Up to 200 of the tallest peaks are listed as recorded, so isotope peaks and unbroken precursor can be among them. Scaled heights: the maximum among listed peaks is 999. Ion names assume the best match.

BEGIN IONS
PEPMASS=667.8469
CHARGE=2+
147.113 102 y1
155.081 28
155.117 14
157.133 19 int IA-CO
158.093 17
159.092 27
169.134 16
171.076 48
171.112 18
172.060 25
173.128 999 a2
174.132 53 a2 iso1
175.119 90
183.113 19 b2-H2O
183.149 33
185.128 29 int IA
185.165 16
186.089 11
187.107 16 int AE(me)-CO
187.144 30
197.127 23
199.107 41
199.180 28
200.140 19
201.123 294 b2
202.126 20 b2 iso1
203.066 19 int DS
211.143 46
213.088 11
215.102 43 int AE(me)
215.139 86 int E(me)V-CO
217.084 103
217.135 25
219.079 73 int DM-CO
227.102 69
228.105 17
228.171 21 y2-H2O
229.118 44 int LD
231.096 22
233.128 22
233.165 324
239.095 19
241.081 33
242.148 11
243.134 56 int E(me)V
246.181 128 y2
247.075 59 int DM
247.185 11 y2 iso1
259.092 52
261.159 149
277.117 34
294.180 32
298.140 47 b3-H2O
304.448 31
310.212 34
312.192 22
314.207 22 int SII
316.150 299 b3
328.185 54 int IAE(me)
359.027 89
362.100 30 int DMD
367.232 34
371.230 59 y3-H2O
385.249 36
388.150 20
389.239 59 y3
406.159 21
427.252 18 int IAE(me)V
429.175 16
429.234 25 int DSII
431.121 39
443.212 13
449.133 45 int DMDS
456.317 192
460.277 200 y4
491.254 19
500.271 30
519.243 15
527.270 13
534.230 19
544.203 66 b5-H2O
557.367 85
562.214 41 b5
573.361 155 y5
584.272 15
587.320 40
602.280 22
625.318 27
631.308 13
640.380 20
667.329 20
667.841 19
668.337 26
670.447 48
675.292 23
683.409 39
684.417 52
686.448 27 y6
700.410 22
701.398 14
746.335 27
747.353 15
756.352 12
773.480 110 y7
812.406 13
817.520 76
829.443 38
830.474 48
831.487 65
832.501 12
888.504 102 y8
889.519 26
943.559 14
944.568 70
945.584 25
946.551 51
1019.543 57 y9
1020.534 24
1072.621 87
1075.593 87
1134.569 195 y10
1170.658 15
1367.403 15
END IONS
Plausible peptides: {"SLDMDSIIAE(me)VK": "probable"}
Molecular formula: C57H99N13O21S | Calculated mass: 1333.6799 Da | Error: -0.5 ppm | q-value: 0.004 | From protein: Keratin, type II cytoskeletal 8 (KRT8, P05787) | Residues: 253-264 | Neutral mass: 1333.679 Da | Order taken from the database: S1-L2

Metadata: The sample originates from Homo sapiens. Sample details: material: cells; extract: streptavidin pull-down of biotinylated proteins. Proteins were digested with trypsin. Spectrometer: Q Exactive HF. Note that fragments of known charge are reported as if singly charged.